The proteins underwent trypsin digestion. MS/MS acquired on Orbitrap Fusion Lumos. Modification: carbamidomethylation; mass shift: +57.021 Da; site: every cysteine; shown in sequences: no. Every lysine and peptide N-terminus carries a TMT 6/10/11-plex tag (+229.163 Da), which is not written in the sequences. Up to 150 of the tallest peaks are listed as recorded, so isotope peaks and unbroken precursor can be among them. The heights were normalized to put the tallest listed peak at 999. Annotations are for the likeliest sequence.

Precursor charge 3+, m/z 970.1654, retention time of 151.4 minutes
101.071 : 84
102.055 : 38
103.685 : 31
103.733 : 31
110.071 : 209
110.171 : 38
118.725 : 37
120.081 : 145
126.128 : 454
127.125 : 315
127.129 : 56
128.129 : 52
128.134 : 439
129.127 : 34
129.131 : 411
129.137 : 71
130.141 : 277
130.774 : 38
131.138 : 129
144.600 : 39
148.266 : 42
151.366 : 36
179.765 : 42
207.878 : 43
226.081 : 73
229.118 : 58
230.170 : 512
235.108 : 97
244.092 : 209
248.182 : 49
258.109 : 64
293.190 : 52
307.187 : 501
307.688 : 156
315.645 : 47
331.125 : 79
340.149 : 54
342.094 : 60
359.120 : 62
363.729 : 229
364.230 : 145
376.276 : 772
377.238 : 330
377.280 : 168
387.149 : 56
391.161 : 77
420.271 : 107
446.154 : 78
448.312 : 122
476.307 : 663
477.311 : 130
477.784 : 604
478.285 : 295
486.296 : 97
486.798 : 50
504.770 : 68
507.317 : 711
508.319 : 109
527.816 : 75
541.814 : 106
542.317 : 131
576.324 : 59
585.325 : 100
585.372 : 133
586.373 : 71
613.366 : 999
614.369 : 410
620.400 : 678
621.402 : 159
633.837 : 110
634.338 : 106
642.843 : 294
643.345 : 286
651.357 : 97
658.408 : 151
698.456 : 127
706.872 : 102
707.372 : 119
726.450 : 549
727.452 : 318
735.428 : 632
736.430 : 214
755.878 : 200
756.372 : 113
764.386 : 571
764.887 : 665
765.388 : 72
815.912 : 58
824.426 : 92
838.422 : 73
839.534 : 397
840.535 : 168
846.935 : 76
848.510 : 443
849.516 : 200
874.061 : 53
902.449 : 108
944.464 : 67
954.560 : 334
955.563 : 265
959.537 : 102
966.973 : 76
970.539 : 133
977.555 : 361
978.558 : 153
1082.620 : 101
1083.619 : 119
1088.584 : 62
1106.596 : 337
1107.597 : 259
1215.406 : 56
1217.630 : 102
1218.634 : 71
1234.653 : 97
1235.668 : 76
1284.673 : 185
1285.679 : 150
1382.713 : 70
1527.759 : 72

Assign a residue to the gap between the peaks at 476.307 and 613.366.
The gap amounts to 137.059; the matching residue is histidine (H) at residue mass 137.059.

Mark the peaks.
{"376.276": "y1", "507.317": "y2", "620.400": "y3", "735.428": "y4", "848.510": "y5", "977.555": "y6", "1106.596": "y7", "1234.653": "y8", "377.238": "b1", "476.307": "b2", "613.366": "b3", "307.187": "b3²⁺", "726.450": "b4", "363.729": "b4²⁺", "839.534": "b5", "420.271": "b5²⁺", "954.560": "b6", "477.784": "b6²⁺", "1082.620": "b7", "541.814": "b7²⁺", "585.325": "b8²⁺", "1284.673": "b9", "642.843": "b9²⁺", "706.872": "b10²⁺", "1527.759": "b11", "764.386": "b11²⁺", "959.537": "y6-H2O", "1088.584": "y7-H2O", "1217.630": "y8-NH3", "576.324": "b8-H2O²⁺", "633.837": "b9-H2O²⁺", "755.878": "b11-NH3²⁺", "448.312": "a2", "585.372": "a3", "698.456": "a4", "229.118": "LD internal", "244.092": "DQ internal", "258.109": "QE internal", "331.125": "DQS internal", "359.120": "DQD internal", "387.149": "QEE internal", "391.161": "QDF internal", "446.154": "DQSD internal", "101.071": "imm. Q", "102.055": "imm. E", "110.071": "imm. H", "120.081": "imm. F", "230.170": "cleaved tag", "126.128": "reporter ion", "127.125": "reporter ion", "127.129": "reporter ion", "128.129": "reporter ion", "128.134": "reporter ion", "129.127": "reporter ion", "129.131": "reporter ion", "129.137": "reporter ion", "130.141": "reporter ion", "131.138": "reporter ion", "307.688": "b3²⁺ M+1", "364.230": "b4²⁺ M+1", "377.280": "y1 M+1", "477.311": "b2 M+1", "478.285": "b6²⁺ M+1", "508.319": "y2 M+1", "542.317": "b7²⁺ M+1", "586.373": "a3 M+1", "614.369": "b3 M+1", "621.402": "y3 M+1", "634.338": "b9-H2O²⁺ M+1", "643.345": "b9²⁺ M+1", "707.372": "b10²⁺ M+1", "727.452": "b4 M+1", "736.430": "y4 M+1", "756.372": "b11-NH3²⁺ M+1", "764.887": "b11²⁺ M+1", "765.388": "b11²⁺ M+2", "840.535": "b5 M+1", "849.516": "y5 M+1", "955.563": "b6 M+1", "978.558": "y6 M+1", "1083.619": "b7 M+1", "1107.597": "y7 M+1", "1218.634": "y8-NH3 M+1", "1285.679": "b9 M+1"}

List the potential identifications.
FVHLLDQSDQDFQEELDLMK
Certainty: 0.99

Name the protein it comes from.
IQ motif containing GTPase activating protein 1 (IQGAP1, A0ABI7Y4J9), residues 872 to 891.

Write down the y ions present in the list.
y1, y2, y3, y4, y5, y6, y7 and y8.

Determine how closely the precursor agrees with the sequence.
Theory gives m/z 970.1649; the error is then +0.5 ppm.

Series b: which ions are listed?
b1, b2, b3, b4, b5, b6, b7, b8, b9, b10 and b11.